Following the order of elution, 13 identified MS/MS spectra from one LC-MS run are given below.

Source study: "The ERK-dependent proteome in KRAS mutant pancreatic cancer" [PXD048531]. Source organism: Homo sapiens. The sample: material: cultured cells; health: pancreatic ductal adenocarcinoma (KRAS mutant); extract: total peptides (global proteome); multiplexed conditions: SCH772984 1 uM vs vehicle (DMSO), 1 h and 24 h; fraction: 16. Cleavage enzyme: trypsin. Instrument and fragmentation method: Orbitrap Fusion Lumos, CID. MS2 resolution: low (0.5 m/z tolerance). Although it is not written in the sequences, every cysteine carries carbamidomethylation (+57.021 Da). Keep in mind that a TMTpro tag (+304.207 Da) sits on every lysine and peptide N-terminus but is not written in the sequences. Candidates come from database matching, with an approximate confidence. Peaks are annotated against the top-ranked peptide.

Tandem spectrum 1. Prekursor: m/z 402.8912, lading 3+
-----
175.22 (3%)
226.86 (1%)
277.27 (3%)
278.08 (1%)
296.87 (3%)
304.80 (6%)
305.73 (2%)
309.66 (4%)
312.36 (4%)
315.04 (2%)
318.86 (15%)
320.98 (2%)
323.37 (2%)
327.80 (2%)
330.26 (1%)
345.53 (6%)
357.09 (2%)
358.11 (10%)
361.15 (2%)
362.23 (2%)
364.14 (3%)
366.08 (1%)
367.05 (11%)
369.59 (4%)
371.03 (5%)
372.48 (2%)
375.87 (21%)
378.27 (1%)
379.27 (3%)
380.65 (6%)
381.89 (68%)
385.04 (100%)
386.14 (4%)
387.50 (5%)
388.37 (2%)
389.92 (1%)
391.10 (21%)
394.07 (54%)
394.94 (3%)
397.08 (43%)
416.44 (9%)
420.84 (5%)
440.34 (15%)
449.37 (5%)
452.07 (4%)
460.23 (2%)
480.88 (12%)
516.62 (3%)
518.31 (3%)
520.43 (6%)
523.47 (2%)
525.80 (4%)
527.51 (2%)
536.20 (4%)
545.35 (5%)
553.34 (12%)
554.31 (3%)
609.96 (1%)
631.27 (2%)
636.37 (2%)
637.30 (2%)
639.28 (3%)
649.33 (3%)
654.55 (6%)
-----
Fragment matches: 175.22: y1 | 312.36: y2 | 440.34: y3 | 553.34: y4 or b2 | 397.08: parent-H2O+++
Candidate sequences:
1. M(ox)TTLQHR 99%
Modified residues: oxidation on M1; Theoretical neutral mass: 1205.6511 Da; Cleavages seen: 3 of 6

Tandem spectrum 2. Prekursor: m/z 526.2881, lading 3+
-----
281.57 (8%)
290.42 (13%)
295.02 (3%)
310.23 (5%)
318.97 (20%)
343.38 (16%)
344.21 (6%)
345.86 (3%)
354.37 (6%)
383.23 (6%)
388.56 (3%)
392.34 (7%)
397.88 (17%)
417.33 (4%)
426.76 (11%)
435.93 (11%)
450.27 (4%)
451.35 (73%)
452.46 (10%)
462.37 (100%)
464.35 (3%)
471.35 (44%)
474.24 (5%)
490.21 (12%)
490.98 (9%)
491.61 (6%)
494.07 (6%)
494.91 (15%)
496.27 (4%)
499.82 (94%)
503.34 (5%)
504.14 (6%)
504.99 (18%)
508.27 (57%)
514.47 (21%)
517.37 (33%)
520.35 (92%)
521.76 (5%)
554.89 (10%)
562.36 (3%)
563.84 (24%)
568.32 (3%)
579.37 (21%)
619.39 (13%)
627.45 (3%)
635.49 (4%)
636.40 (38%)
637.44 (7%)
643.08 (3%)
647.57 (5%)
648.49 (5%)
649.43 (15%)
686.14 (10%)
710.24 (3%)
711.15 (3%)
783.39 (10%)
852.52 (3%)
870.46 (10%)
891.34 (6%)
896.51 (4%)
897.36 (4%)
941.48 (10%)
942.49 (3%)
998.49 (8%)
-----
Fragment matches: 451.35: y1 | 579.37: y2 | 290.42: y2++ | 636.40: y3 | 318.97: y3++ | 354.37: y4++ | 397.88: y5++ | 462.37: y6++ | 783.39: b4 | 392.34: b4++ | 870.46: b5 | 435.93: b5++ | 941.48: b6 | 471.35: b6++ | 998.49: b7 | 499.82: b7++ | 562.36: y2-NH3 | 619.39: y3-NH3 | 383.23: b4-H2O++ | 426.76: b5-H2O++ | 520.35: parent-H2O+++ | 452.46: y1 13C | 637.44: y3 13C | 942.49: b6 13C
Candidate sequences:
1. M(ox)TTESAGQK 99%
Modified residues: oxidation on M1; Theoretical neutral mass: 1575.8424 Da; Cleavages seen: 6 of 8

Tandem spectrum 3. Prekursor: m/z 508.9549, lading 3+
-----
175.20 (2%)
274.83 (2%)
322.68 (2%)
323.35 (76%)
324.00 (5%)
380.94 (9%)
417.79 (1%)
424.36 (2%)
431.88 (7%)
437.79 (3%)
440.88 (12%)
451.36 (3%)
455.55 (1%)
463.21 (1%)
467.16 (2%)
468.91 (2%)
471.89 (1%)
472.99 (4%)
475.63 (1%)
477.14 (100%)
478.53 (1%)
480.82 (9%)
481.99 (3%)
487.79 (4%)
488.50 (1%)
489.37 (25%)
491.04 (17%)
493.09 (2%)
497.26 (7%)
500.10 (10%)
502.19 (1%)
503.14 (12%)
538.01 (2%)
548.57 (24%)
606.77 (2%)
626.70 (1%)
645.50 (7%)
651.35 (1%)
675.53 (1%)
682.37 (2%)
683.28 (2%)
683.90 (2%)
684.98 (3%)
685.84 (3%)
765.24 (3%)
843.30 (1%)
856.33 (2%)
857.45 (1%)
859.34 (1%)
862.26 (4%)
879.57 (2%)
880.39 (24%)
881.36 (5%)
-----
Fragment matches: 451.36: y1 | 548.57: y2 | 274.83: y2++ | 645.50: y3 | 323.35: y3++ | 380.94: y4++ | 437.79: y5++ | 765.24: b5 | 880.39: b6 | 440.88: b6++ | 489.37: b7++ | 431.88: b6-H2O++ | 503.14: parent-H2O+++ | 881.36: b6 13C
Candidate sequences:
1. GSTTNDPPK 99%
Modified residues: only the fixed ones; Theoretical neutral mass: 1523.8441 Da; Cleavages seen: 5 of 8

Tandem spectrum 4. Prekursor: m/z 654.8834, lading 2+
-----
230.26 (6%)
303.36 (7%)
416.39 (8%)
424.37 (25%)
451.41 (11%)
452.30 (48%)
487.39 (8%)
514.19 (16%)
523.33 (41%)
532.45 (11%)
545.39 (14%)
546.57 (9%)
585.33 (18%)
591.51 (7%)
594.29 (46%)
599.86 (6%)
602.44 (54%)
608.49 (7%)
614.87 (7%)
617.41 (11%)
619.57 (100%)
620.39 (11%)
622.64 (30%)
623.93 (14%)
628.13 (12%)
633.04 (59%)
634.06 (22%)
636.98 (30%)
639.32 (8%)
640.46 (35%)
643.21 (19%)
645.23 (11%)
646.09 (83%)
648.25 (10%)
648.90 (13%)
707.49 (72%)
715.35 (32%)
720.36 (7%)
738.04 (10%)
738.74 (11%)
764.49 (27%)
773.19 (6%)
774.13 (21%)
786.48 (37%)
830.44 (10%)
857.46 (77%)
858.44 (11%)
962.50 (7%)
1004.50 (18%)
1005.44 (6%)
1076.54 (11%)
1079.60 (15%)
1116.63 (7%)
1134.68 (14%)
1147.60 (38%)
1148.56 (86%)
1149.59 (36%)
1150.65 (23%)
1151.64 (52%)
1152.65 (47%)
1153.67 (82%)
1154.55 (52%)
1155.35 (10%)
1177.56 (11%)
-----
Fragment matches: 545.39: y5 | 602.44: y6 | 715.35: y7 | 786.48: y8 | 857.46: y9 | 452.30: b1 | 523.33: b2 | 594.29: b3 | 707.49: b4 | 764.49: b5 | 962.50: b7 | 1134.68: b9 | 585.33: y6-NH3 | 1116.63: b9-H2O | 424.37: a1 | 646.09: parent-H2O++ | 858.44: y9 13C
Candidate sequences:
1. FAAIGPTTAR 99%
Modified residues: only the fixed ones; Theoretical neutral mass: 1307.7522 Da; Cleavages seen: 7 of 9

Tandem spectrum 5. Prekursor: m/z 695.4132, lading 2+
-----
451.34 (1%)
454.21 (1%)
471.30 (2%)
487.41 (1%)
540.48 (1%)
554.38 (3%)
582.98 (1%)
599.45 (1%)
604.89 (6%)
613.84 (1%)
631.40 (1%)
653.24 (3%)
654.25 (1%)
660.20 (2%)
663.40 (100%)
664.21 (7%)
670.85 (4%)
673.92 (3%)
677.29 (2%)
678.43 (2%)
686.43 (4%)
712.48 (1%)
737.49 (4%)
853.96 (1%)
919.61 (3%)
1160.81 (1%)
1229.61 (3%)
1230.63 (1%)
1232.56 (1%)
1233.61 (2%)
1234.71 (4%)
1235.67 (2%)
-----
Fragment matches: 919.61: b5 | 686.43: parent-H2O++
Candidate sequences:
1. M(ox)LLLQPQAR 90%
Modified residues: oxidation on M1; Theoretical neutral mass: 1388.8134 Da; Cleavages seen: 1 of 8

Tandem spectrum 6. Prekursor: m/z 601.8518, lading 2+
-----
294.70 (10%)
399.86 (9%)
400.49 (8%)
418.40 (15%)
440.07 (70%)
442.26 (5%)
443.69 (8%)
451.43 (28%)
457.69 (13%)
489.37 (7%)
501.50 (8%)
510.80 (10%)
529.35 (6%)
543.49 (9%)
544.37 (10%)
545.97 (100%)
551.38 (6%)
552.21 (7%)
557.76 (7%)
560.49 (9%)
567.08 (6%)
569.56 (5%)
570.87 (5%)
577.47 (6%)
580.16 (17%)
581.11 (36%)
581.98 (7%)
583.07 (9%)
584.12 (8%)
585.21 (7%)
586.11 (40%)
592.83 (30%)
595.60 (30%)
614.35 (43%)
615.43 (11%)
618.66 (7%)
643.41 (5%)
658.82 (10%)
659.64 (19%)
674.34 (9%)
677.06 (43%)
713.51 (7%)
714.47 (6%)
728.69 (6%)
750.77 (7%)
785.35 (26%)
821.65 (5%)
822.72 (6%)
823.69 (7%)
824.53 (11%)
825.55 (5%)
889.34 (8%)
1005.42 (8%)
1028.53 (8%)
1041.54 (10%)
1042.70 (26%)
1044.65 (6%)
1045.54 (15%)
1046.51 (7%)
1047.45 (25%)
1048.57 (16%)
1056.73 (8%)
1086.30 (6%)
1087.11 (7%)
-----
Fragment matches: 529.35: y4 | 586.11: y5 | 643.41: y6 | 785.35: y8 | 418.40: b1 | 489.37: b2 | 560.49: b3 | 674.34: b5 | 1028.53: b8 | 592.83: parent-H2O++
Candidate sequences:
1. LAAGGPWAR 90%
Modified residues: only the fixed ones; Theoretical neutral mass: 1201.6892 Da; Cleavages seen: 6 of 8

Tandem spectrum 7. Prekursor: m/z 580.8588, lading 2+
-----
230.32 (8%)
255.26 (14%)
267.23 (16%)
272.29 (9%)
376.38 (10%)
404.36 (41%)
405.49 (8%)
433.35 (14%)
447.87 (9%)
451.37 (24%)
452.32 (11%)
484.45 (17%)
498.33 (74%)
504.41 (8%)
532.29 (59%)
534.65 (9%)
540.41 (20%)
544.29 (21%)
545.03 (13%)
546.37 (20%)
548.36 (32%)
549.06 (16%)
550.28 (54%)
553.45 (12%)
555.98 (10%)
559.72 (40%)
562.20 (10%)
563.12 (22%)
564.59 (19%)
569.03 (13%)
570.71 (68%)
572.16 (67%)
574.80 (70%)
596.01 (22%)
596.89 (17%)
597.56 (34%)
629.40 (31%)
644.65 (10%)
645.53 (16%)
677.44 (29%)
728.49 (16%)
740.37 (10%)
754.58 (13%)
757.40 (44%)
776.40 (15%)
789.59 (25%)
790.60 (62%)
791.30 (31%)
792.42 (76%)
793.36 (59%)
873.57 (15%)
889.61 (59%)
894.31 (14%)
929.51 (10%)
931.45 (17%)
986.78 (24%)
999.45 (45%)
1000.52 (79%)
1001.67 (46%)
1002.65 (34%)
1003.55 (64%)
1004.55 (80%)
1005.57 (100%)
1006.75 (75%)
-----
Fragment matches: 272.29: y2 | 532.29: y4 | 757.40: y6 | 404.36: b1 | 776.40: b4 | 889.61: b5 | 740.37: y6-NH3 | 376.38: a1 | 504.41: a2 | 629.40: y5 or b3 | 572.16: parent-H2O++ | 405.49: b1 13C
Candidate sequences:
1. VQPFLPR 90%
Modified residues: only the fixed ones; Theoretical neutral mass: 1159.7038 Da; Cleavages seen: 4 of 6

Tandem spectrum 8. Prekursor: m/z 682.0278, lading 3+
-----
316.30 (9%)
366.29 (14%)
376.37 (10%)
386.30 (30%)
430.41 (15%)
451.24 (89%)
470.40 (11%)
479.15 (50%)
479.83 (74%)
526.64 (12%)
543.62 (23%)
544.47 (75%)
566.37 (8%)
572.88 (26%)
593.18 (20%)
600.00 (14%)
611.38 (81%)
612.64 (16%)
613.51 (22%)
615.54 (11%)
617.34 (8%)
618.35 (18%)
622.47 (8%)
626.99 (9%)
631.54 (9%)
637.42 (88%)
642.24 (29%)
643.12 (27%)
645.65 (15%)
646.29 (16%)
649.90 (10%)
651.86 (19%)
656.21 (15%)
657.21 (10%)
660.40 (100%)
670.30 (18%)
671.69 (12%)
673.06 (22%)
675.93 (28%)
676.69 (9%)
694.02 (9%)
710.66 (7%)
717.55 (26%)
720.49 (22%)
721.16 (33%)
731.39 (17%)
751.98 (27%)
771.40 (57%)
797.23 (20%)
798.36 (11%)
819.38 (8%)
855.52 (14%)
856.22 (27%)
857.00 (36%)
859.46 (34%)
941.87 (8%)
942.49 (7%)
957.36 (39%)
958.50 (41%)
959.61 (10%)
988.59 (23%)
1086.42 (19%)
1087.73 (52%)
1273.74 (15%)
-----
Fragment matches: 451.24: y1 | 611.38: y2 | 771.40: y3 | 386.30: y3++ | 957.36: y5 | 1086.42: y6 | 543.62: y6++ | 593.18: y7++ | 618.35: b3 | 731.39: b4 | 859.46: b5 | 958.50: b6 | 479.83: b6++ | 544.47: b7++ | 572.88: b8++ | 1273.74: b9 | 637.42: b9++ | 717.55: b10++ | 675.93: parent-H2O+++ | 959.61: b6 13C
Candidate sequences:
1. ELALQVEGECCK 99%
Modified residues: only the fixed ones; Theoretical neutral mass: 2043.0626 Da; Cleavages seen: 9 of 11

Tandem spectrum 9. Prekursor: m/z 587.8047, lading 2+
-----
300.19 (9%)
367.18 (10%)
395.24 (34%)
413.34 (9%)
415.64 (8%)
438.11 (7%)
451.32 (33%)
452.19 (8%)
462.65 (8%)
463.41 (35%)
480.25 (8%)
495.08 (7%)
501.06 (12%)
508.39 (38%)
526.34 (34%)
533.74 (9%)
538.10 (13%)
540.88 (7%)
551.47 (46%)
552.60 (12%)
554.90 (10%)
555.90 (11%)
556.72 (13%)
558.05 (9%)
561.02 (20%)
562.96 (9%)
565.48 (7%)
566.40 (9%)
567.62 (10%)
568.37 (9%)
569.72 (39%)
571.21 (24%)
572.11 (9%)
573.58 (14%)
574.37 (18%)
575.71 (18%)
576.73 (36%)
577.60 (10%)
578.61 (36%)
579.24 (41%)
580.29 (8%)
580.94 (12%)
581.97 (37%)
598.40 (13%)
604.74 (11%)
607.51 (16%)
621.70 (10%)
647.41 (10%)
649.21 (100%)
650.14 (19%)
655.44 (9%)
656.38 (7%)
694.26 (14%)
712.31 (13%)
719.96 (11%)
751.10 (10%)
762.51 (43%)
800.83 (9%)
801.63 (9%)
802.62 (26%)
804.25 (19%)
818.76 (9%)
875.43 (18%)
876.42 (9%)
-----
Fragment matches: 463.41: y4 | 712.31: b3 | 694.26: b3-H2O | 571.21: a2 | 579.24: parent-H2O++
Candidate sequences:
1. FM(ox)LCAGR 85%
2. anything else 15%
Modified residues: oxidation on M2; Theoretical neutral mass: 1173.5959 Da; Cleavages seen: 1 of 6

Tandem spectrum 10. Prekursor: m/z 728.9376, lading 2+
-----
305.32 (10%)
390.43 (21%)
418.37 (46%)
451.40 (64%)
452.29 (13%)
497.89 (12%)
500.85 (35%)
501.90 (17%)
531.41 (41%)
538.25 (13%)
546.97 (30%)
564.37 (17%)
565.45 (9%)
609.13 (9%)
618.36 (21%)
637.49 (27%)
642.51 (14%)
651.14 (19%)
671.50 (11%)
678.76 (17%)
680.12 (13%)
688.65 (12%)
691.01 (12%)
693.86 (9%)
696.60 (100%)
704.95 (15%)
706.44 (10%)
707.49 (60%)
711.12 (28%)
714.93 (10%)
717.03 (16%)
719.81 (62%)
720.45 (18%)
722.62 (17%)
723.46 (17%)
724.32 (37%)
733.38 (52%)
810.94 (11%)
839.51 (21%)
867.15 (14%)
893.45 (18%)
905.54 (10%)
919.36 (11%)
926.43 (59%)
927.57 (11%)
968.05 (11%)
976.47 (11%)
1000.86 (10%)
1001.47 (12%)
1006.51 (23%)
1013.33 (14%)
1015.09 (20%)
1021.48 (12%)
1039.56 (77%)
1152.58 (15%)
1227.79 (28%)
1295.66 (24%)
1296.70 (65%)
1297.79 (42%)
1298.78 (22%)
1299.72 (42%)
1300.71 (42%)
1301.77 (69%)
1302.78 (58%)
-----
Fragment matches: 451.40: y1 | 564.37: y2 | 724.32: y3 | 839.51: y4 | 926.43: y5 | 1039.56: y6 | 418.37: b1 | 531.41: b2 | 618.36: b3 | 733.38: b4 | 893.45: b5 | 1006.51: b6 | 706.44: y3-H2O | 719.81: parent-H2O++ | 452.29: y1 13C | 927.57: y5 13C
Candidate sequences:
1. LLSDCLK 99%
Modified residues: only the fixed ones; Theoretical neutral mass: 1455.8616 Da; Cleavages seen: 6 of 6

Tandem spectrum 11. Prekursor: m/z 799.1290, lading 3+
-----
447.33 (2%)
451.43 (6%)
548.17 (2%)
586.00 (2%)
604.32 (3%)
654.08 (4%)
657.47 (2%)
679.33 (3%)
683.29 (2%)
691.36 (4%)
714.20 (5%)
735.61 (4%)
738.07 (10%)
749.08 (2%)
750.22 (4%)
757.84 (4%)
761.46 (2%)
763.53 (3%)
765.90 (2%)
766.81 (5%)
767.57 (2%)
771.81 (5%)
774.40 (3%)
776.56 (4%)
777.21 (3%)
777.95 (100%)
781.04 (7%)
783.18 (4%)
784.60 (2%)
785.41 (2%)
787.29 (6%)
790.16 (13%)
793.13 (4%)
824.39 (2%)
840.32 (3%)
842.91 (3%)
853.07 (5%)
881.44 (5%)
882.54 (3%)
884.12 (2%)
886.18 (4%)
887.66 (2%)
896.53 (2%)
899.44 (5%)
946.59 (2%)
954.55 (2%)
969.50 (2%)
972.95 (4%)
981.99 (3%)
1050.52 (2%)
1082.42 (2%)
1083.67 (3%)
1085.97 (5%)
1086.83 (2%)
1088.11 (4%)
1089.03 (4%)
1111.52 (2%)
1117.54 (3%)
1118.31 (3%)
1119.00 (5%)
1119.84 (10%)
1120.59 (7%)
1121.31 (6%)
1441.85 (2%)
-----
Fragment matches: 451.43: y1 | 946.59: y10++ | 881.44: b5 | 657.47: b6++ | 714.20: b7++ | 882.54: b5 13C
Candidate sequences:
1. QAYVDKLEELM(ox)K 90%
Modified residues: oxidation on M11; Theoretical neutral mass: 2394.3650 Da; Cleavages seen: 5 of 11

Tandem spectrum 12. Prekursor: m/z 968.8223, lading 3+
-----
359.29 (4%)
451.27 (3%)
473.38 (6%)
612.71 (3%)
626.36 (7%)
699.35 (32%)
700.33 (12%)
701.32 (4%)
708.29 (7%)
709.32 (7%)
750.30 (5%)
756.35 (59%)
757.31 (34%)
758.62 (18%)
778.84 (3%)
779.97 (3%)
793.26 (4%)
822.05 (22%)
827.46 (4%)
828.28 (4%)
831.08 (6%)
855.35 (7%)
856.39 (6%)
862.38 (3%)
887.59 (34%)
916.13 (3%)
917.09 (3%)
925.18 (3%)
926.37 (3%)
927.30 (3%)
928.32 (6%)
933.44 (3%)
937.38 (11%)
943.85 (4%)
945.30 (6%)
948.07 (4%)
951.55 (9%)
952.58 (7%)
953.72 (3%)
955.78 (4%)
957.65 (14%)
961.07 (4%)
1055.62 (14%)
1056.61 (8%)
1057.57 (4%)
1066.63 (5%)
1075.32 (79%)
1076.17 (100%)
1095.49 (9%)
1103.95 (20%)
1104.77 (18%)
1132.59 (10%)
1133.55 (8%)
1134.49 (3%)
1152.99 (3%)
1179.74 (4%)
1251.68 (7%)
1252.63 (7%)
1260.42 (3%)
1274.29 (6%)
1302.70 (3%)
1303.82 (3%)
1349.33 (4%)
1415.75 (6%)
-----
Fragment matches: 359.29: y3 | 473.38: y4 | 699.35: y6 | 756.35: y7 | 855.35: y8 | 1132.59: y10 | 1302.70: y12 | 827.46: y15++ | 1055.62: b6 | 1251.68: b8 | 758.62: b10++ | 1075.32: b16++ | 1103.95: b17++ | 951.55: y9-H2O | 700.33: y6 13C | 757.31: y7 13C | 1056.61: b6 13C | 1133.55: y10 13C | 1303.82: y12 13C
Candidate sequences:
1. LYQAM(ox)QPVYTSGIYNVGPENPSR 99%
Modified residues: oxidation on M5; Theoretical neutral mass: 2903.4448 Da; Cleavages seen: 10 of 22

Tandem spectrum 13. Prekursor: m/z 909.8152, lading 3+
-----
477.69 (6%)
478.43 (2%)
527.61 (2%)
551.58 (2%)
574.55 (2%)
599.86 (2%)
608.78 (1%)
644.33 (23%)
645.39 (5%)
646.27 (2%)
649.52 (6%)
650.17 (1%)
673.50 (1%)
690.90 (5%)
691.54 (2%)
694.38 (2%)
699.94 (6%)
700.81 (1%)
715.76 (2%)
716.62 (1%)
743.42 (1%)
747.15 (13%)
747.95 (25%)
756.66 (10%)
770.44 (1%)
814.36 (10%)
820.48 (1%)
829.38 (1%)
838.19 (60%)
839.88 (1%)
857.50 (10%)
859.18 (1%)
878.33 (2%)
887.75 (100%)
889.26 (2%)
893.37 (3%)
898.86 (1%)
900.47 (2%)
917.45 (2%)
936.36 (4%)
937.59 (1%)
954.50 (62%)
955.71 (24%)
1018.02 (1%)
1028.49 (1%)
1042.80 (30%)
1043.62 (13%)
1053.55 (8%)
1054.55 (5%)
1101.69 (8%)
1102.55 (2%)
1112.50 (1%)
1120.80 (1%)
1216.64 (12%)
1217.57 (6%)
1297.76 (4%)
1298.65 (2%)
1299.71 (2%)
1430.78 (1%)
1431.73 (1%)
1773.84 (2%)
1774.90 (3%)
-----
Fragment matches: 644.33: y6 | 857.50: y8 | 1053.55: y10 | 1216.64: y11 | 1430.78: y13 | 814.36: y15++ | 694.38: b4 | 1101.69: b7 | 1297.76: b9 | 649.52: b9++ | 699.94: b10++ | 838.19: b12++ | 1042.80: b16++ | 756.66: b11++ or y14-H2O++ | 887.75: y16++ or b13++ | 954.50: y9 or b6 | 645.39: y6 13C | 1054.55: y10 13C | 1102.55: b7 13C | 1217.57: y11 13C | 1298.65: b9 13C | 1431.73: y13 13C
Candidate sequences:
1. SSSQYPFPVTLYVPNVPEGSVR 90%
Modified residues: only the fixed ones; Theoretical neutral mass: 2726.4240 Da; Cleavages seen: 8 of 21